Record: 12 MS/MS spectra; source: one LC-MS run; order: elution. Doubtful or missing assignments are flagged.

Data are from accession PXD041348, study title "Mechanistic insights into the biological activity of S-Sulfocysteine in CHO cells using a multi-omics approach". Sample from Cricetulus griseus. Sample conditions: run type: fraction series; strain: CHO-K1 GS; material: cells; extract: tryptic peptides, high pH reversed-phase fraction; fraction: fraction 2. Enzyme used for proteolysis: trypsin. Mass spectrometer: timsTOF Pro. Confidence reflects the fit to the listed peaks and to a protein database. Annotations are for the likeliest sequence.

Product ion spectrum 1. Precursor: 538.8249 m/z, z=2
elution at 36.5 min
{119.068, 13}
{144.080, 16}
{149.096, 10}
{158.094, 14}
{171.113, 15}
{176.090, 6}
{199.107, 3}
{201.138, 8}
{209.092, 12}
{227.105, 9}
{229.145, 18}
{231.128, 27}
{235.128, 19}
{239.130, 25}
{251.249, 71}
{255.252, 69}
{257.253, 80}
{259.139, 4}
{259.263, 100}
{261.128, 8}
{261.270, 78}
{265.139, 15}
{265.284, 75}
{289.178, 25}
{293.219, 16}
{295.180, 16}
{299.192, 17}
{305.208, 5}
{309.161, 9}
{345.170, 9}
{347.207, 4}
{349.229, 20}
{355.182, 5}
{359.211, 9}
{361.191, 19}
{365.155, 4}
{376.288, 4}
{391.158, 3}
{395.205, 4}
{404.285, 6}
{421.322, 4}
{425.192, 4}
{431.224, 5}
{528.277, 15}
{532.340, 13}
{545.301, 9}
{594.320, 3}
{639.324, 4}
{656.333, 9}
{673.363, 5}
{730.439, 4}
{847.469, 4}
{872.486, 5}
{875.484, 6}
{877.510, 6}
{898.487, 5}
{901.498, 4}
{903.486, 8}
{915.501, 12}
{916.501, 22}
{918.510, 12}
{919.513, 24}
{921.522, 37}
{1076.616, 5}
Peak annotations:
158.094 y1-NH3
259.139 y2-NH3
347.207 y3
376.288 a1
404.285 b1
431.224 y4-NH3
528.277 y5-NH3
532.340 b2
545.301 y5
656.333 y6-NH3
673.363 y6
730.439 b4
Match: [+304.2071]-VQPTATR
Chance of being right: 90%

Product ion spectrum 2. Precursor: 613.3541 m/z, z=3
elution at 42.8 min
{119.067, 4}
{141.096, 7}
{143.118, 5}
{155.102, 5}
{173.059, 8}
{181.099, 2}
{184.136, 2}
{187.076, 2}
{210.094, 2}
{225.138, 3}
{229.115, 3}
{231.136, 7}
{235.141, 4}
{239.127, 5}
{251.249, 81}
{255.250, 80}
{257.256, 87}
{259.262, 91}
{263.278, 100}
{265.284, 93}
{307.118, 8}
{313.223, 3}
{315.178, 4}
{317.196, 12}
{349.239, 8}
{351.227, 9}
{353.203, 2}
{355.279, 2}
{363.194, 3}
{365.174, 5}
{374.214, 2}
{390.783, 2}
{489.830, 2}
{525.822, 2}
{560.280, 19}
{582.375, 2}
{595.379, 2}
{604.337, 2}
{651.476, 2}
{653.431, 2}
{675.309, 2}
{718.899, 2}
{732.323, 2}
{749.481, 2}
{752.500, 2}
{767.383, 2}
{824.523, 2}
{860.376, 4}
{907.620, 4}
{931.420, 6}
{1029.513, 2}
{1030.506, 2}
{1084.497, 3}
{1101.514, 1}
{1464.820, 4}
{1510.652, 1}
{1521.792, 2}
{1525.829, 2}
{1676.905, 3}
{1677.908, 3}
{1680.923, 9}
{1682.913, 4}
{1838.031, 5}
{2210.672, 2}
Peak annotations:
374.214 y3
489.830 b4++
560.280 y5
582.375 b6++
675.309 y6
732.323 y7
860.376 y8
907.620 b3
931.420 y9
1030.506 y10
1084.497 y11-NH3
1101.514 y11
1464.820 b9
1838.031 precursor
Match: [+304.2071]-K[+304.2071]AVAQGDGEAQR
Chance of being right: 90%

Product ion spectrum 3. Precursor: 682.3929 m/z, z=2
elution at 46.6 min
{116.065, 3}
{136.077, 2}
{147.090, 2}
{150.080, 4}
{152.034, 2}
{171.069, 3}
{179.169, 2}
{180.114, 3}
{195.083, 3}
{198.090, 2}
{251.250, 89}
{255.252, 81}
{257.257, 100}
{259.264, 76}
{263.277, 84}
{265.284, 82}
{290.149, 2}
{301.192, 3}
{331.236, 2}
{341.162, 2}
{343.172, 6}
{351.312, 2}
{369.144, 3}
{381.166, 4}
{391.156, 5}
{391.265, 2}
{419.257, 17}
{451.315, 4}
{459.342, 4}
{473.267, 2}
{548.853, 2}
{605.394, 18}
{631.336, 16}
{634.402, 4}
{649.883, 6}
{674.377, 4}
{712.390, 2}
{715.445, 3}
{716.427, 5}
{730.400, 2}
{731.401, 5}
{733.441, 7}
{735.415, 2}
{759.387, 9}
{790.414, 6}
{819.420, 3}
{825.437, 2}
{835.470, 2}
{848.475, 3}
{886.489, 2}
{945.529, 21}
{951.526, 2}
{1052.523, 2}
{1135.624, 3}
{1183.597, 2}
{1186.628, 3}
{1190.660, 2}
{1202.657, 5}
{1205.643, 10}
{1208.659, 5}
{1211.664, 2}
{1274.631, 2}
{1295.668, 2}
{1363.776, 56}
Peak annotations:
391.265 a1
419.257 b1
451.315 y1
473.267 y6++
605.394 y3
631.336 b3
716.427 y4-NH3
731.401 a4
733.441 y4
759.387 b4
848.475 y5
945.529 y6
1363.776 precursor
Match: [+304.2071]-NPDQPGK[+304.2071]
Chance of being right: 90%

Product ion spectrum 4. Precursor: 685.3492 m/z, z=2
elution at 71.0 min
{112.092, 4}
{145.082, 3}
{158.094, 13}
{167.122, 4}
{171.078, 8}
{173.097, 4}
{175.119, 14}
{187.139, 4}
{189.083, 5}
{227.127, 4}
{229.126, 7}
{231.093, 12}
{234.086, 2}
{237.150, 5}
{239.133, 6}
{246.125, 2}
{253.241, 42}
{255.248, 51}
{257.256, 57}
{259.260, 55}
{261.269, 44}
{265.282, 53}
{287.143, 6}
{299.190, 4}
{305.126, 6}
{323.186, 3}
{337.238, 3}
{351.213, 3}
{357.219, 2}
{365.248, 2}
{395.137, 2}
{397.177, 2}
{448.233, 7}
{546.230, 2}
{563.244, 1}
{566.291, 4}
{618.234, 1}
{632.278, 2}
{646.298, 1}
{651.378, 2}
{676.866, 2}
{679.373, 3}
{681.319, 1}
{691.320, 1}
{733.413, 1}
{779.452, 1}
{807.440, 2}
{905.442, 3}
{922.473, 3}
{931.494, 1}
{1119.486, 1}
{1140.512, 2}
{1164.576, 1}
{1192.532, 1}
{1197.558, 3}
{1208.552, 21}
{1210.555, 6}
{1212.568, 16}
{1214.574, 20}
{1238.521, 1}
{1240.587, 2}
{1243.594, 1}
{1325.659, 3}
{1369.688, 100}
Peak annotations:
158.094 y1-NH3
175.119 y1
448.233 y3
546.230 y4-NH3
566.291 b2
651.378 a3
679.373 b3
691.320 y5
807.440 b4
905.442 y7
922.473 b5
1369.688 precursor
Match: [+304.2071]-C[+57.0215]TLQDC[+57.0215]LR
Chance of being right: 90%

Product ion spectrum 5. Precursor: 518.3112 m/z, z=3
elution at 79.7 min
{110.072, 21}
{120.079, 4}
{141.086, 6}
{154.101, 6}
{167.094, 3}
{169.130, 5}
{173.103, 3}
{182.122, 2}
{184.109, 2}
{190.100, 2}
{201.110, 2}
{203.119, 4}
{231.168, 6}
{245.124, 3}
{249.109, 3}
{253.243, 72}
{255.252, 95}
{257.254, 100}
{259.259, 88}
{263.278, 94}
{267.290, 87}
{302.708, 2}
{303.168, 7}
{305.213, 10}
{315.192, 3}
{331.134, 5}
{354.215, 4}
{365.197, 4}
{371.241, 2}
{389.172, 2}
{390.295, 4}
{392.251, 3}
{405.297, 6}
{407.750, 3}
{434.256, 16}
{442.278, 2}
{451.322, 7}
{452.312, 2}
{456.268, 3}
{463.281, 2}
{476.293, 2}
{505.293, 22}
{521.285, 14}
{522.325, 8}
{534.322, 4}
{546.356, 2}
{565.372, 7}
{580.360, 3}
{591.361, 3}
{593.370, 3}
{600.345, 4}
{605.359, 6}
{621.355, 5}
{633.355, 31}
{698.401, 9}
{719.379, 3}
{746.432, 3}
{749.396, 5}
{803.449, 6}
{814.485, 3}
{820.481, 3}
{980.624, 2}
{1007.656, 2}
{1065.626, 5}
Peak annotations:
305.213 cleaved tag
434.256 b1
451.322 y1
505.293 b2
580.360 y2
605.359 a3
633.355 b3
746.432 b4
803.449 b5
Match: [+304.2071]-EAQLGVAEK[+304.2071]
Chance of being right: 90%

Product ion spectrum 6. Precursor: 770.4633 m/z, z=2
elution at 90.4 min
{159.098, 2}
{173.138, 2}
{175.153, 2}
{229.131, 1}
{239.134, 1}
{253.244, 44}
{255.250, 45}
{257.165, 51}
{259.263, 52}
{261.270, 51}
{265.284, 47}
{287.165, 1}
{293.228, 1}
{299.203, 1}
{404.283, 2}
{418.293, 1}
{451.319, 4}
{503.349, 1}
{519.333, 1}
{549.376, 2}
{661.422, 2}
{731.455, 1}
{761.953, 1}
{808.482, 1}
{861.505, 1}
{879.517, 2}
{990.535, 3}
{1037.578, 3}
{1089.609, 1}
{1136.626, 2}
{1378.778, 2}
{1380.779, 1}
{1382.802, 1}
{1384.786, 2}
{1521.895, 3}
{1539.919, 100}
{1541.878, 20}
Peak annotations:
404.283 b1
451.319 y1
503.349 b2
661.422 b4
761.953 precursor-NH3++
808.482 y4
861.505 b6
879.517 y5
990.535 b7
1037.578 y7
1089.609 b8
1136.626 y8
1539.919 precursor
Match: [+304.2071]-VVSAAEEVK[+304.2071]
Chance of being right: 90%

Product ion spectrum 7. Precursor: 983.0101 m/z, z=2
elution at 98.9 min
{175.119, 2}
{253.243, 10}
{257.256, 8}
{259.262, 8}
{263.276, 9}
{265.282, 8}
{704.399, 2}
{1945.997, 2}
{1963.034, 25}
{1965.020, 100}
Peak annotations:
175.119 y1
704.399 b4
1965.020 precursor
Match: [+304.2071]-DLGNPLLSSESASQSR
Chance of being right: 60%

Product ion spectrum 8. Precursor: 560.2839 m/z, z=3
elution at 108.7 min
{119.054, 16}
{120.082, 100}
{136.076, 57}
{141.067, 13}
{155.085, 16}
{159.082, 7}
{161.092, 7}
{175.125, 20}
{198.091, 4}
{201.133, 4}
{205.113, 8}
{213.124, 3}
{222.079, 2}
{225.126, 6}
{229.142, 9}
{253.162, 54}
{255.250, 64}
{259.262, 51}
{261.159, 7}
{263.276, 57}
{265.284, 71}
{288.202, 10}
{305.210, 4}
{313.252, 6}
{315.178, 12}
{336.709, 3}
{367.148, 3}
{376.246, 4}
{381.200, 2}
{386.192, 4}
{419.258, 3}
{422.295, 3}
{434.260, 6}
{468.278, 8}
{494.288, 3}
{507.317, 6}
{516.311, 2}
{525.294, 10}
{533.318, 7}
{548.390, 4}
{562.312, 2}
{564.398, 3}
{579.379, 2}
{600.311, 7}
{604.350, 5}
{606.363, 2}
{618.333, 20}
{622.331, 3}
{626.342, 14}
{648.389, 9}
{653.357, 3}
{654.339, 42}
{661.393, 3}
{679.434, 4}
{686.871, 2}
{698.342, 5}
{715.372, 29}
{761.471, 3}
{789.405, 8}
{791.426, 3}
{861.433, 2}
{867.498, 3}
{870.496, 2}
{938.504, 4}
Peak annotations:
120.082 imm F
136.076 imm Y
288.202 y2
468.278 b1
525.294 b2
600.311 y6-H2O
626.342 a3
654.339 b3
698.342 y7-NH3
715.372 y7
Match: [+304.2071]-YGEYFPGTGDLR
Chance of being right: 90%

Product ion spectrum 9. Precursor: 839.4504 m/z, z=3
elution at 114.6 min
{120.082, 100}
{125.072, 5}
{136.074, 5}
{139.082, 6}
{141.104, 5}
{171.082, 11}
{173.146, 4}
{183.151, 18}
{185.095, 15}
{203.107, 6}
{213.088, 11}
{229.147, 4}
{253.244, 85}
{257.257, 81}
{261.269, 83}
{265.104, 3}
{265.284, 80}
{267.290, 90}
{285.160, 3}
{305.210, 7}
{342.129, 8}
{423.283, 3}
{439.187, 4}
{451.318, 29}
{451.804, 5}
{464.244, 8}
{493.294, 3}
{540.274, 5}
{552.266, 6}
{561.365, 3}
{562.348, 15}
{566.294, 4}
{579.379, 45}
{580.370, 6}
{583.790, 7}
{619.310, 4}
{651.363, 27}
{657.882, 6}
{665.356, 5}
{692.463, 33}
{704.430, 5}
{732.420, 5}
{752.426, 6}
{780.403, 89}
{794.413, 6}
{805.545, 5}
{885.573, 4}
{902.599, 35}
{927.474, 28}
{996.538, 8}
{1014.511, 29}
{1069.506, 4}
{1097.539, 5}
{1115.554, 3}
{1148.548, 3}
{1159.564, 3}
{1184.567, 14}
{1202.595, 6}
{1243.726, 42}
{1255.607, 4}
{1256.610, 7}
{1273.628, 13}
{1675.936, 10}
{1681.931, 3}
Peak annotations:
120.082 imm F
213.088 PD internal
342.129 PDE internal
451.318 y1
451.804 y5++
493.294 b2
552.266 PDEPL internal
561.365 y2-H2O
562.348 y2-NH3
579.379 y2
651.363 b4
657.882 y9++
692.463 y3
780.403 b5
805.545 y4
885.573 y5-NH3
902.599 y5
927.474 b6
1014.511 b7
1097.539 b8-H2O
1115.554 b8
1184.567 b9-H2O
1202.595 b9
1243.726 y8
1255.607 b10-H2O
1273.628 b10
Match: [+304.2071]-TSSAEFSTSAPDEPLLQK[+304.2071]
Chance of being right: 99%

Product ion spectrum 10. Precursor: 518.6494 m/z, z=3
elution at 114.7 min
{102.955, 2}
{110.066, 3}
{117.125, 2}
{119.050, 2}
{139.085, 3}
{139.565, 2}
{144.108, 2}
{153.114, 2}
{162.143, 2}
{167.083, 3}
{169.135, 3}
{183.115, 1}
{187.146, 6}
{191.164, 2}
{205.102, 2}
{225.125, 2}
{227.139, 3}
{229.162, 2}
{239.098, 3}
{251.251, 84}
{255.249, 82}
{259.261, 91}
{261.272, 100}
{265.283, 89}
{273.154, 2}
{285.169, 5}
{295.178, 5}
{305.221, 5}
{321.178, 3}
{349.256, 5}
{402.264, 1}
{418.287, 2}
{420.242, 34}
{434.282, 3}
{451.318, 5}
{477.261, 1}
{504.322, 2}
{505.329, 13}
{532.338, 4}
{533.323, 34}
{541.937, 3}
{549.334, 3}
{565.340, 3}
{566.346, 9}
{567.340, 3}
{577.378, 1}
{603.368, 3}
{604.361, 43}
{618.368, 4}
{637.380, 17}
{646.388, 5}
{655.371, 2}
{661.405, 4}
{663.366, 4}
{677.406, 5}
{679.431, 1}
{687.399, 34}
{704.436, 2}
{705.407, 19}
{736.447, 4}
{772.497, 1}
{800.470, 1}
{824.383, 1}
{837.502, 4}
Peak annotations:
420.242 b1
451.318 y1
505.329 a2
533.323 b2
566.346 y2
604.361 b3
637.380 y3
687.399 b4-H2O
705.407 b4
736.447 y4
800.470 b5-H2O
Match: [+304.2071]-DIATIVADK[+304.2071]
Chance of being right: 99%

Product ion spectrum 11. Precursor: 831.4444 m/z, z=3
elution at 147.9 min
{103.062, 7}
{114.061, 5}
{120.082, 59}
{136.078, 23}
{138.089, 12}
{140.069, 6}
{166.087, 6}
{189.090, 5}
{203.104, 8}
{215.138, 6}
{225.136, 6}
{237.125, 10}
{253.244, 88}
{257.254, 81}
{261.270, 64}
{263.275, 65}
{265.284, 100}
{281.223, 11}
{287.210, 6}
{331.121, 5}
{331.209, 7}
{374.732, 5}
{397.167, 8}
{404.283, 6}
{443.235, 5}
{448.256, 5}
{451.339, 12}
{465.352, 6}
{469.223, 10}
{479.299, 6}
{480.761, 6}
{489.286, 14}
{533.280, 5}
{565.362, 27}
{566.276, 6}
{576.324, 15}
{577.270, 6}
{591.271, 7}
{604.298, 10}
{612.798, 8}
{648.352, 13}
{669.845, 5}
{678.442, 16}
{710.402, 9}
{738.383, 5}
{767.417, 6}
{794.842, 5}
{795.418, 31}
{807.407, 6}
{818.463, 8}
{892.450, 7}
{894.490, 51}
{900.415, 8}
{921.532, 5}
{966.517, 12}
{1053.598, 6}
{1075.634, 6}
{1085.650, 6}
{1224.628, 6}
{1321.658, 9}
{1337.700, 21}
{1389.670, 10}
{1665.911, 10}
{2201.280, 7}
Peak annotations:
120.082 imm F
404.283 b1
565.362 y2
648.352 b3
678.442 y3
795.418 b4
894.490 b5
921.532 y5
1337.700 b9
Match: [+304.2071]-VDEFVTDNLSFDQINK[+304.2071]
Chance of being right: 99%

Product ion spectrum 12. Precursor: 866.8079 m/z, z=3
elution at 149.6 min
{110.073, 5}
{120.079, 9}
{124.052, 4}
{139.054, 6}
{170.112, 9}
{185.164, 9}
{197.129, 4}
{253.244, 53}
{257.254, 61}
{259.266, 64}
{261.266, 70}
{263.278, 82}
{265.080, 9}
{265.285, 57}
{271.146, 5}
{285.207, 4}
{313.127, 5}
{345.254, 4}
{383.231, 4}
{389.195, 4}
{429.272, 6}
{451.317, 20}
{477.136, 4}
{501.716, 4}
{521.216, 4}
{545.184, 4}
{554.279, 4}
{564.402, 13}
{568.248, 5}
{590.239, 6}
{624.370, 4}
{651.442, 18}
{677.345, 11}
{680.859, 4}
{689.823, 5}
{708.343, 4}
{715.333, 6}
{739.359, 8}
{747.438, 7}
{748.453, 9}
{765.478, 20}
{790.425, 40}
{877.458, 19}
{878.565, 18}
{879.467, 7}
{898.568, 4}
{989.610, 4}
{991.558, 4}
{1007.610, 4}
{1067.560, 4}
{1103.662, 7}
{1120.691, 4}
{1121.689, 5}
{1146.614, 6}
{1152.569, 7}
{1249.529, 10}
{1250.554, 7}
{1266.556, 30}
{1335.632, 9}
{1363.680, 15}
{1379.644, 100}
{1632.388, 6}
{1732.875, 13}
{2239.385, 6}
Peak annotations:
451.317 y1
477.136 SC[+57.0215]DN internal
564.402 y2
651.442 y3
677.345 b3
748.453 y4-NH3
765.478 y4
790.425 b4
877.458 b5
878.565 y5
989.610 y6-H2O
1007.610 y6
1103.662 y7-NH3
1120.691 y7
1121.689 y7 M+1
1249.529 b8-NH3
1266.556 b8
1379.644 b9
Match: [+304.2071]-EENISC[+57.0215]DNLVLEINSLK[+304.2071]
Chance of being right: 99%